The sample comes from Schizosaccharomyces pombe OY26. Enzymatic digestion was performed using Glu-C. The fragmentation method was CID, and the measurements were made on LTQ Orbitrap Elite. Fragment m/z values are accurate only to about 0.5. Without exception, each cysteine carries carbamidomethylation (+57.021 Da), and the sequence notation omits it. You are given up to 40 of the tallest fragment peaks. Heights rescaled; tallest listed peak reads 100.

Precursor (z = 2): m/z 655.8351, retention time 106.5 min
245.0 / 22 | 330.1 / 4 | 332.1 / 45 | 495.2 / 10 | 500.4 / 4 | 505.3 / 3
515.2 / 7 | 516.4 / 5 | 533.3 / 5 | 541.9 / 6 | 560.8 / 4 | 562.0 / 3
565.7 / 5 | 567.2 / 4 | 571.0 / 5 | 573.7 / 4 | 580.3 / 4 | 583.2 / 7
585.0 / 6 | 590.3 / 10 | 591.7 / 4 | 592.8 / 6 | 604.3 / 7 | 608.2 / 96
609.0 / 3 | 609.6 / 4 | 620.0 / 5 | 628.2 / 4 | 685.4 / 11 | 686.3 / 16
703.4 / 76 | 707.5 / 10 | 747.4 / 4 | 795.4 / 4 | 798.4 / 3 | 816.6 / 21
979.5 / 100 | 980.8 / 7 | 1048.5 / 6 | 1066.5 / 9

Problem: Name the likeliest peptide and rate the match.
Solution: IGQSFAVLYSPE (prob. 99%)

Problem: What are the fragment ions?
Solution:
245.0,y(2)
332.1,y(3)
495.2,y(4)
608.2,y(5)
707.5,y(6)
533.3,b(5)
604.3,b(6)
703.4,b(7)
816.6,b(8)
979.5,b(9)
1066.5,b(10)
590.3,y(5)-H2O
515.2,b(5)-H2O
685.4,b(7)-H2O
686.3,b(7)-NH3
798.4,b(8)-H2O
1048.5,b(10)-H2O
505.3,a(5)

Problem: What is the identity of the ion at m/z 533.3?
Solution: The ion b(5) gives the peak at m/z 533.3; it corresponds to the first 5 residues (IGQSF), charge 1+.

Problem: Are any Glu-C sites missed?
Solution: None present.

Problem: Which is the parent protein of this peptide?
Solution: Cell wall protein ecm33 (ecm33, O13960), residues 245 to 256.